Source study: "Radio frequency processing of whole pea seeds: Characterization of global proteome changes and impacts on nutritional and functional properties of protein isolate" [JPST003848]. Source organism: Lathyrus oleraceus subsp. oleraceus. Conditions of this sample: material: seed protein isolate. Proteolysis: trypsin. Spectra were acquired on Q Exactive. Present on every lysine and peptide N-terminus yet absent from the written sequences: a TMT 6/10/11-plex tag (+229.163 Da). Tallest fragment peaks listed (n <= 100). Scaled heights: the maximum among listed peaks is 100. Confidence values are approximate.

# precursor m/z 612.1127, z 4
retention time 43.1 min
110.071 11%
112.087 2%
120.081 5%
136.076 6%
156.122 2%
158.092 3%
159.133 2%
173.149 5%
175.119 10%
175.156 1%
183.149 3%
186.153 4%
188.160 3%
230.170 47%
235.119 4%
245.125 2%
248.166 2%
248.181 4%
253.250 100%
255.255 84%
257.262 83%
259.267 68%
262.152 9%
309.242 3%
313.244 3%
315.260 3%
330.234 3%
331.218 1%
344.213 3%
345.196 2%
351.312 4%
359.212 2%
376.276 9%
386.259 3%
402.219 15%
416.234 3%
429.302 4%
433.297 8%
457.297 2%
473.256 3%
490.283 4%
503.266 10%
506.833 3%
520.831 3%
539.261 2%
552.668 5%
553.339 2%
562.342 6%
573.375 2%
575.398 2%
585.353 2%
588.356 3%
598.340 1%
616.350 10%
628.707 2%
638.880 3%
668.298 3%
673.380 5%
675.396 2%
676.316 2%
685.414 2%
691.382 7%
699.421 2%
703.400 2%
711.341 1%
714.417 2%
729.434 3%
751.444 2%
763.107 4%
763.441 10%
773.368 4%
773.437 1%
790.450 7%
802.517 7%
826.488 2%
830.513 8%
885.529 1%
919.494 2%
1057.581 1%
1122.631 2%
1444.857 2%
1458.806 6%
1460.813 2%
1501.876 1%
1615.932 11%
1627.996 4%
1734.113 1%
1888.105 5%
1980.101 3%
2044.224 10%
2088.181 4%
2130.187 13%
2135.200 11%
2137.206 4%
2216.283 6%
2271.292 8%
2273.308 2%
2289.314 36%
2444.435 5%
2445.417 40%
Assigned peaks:
* 376.276 = y1
* 433.297 = y2
* 562.342 = y3
* 691.382 = y4
* 790.450 = y5
* 919.494 = y6
* 638.880 = y7(2+)
* 703.400 = y8(2+)
* 1615.932 = y10
* 2044.224 = y12
* 402.219 = b2
* 473.256 = b3
* 830.513 = b4
* 520.831 = b6(2+)
* 585.353 = b7(2+)
* 552.668 = b9(3+)
* 628.707 = b11(3+)
* 802.517 = a4
* 230.170 = cleaved tag
Proposed sequence: GDAKPIEKEVEEGK
Conf.: 0.90
Modified residues: only the fixed ones
Formula: C97[13C]16H189N21[15N]4O33
Error: -3.3 ppm
Share of listed intensity explained: 19%
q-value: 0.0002
Observed mass: 2444.422 Da